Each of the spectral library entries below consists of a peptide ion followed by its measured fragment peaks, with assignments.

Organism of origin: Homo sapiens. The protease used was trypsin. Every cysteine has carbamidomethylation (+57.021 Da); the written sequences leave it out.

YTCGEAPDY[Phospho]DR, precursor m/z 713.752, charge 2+
> 237.136 53
> 241.096 50
> 317.131 64
> 347.119 61
> 391.161 68
> 407.141 92 = b3-H2O
> 425.147 79 = b3
> 448.153 66 = internal-TCGE
> 456.133 64
> 472.052 75
> 505.214 55
> 572.686 100
> 577.786 60
> 581.718 82
> 647.775 61
> 648.208 197 = y4
> 655.796 56
> 656.205 73
> 664.299 119
> 665.808 52
> 671.269 51
> 681.968 52
> 696.238 72
> 704.750 159 = precursor-H2O²⁺
> 705.242 52 = precursor-NH3²⁺
> 745.257 791 = y5
> 765.382 65
> 798.281 150 = y6-H2O
> 816.294 758 = y6
> 817.337 62
> 901.299 53
> 914.316 55
> 927.323 147 = y7-H2O
> 945.336 58 = y7
> 1002.359 186 = y8
> 1003.345 61
> 1131.349 49
> 1162.382 961 = y9
> 1263.435 156 = y10
> 1426.495 999 = precursor
Chance of being right: 99%

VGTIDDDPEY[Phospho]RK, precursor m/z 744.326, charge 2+
> 330.171 10
> 486.275 10
> 534.195 11
> 546.244 25 = y3
> 601.283 24 = b6
> 615.759 14 = y9²⁺
> 616.256 22
> 657.273 33 = y4-H2O
> 666.280 33 = y10²⁺
> 666.784 35 = y10²⁺ M+1
> 675.284 21 = y4
> 676.780 13
> 678.306 11
> 680.278 18
> 685.784 21 = y11-H2O²⁺
> 694.791 72 = y11²⁺
> 695.332 19 = precursor-H3PO4²⁺
> 698.307 17 = b7-H2O
> 716.310 66 = b7
> 718.319 12
> 726.317 11
> 772.335 84 = y5
> 773.356 31
> 887.361 36 = y6
> 946.379 11
> 1002.389 39 = y7
> 1117.415 45 = y8
> 1230.507 10 = y9
> 1469.628 82
> 1487.640 999 = precursor
> 1487.711 27
> 1489.644 161
Chance of being right: 99%

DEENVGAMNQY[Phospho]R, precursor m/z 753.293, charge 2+
> 258.145 65
> 368.196 58
> 374.120 81 = b3
> 442.160 58
> 485.720 81
> 488.169 178 = b4
> 542.208 101
> 559.232 147 = a5
> 570.203 113 = b5-NH3
> 587.232 312 = b5
> 589.251 59
> 614.261 78
> 622.230 65
> 660.251 144 = y4
> 660.304 58
> 660.793 184
> 669.280 84
> 688.218 61
> 694.819 57
> 696.715 58
> 699.260 72
> 703.758 66
> 705.310 63
> 713.277 83
> 719.784 88
> 735.760 126
> 791.291 192 = y5
> 793.296 88
> 862.334 69 = y6
> 919.346 999 = y7
> 919.390 129
> 919.410 58
> 968.426 83
> 1018.418 108 = y8
> 1132.464 100 = y9
> 1405.640 187
> 1405.666 160
> 1487.558 202
> 1489.566 146
> 1505.572 360 = precursor
Chance of being right: 99%